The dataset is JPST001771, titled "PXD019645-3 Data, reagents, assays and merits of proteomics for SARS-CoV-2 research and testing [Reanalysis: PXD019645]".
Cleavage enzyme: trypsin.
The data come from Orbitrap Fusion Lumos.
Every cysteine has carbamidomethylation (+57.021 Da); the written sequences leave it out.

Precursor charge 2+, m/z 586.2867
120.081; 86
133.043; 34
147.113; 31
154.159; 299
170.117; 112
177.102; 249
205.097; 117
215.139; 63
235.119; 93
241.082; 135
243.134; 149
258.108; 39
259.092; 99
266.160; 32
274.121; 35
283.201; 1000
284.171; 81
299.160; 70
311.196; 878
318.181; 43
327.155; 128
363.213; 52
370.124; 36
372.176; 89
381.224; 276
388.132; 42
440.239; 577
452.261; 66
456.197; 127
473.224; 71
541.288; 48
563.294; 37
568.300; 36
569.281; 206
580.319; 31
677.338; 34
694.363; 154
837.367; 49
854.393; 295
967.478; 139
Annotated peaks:
  147.113 y1
  284.171 y2
  381.224 y3
  452.261 y4
  580.319 y5
  694.363 y6
  854.393 y7
  967.478 y8
  205.097 b2
  318.181 b3
  266.160 y2-H2O
  363.213 y3-H2O
  563.294 y5-NH3
  677.338 y6-NH3
  837.367 y7-NH3
  177.102 a2
  120.081 Imm-F
  133.043 Imm-C(cam)
Call: GFLCNQAPHK (0.99)
Modifications: only the fixed ones; Monoisotopic mass: 1170.5604 Da; Error: -1.3 ppm; Share of listed intensity explained: 29%; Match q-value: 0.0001; Measured neutral mass: 1170.559 Da; Stretches of unproven order: G1-F2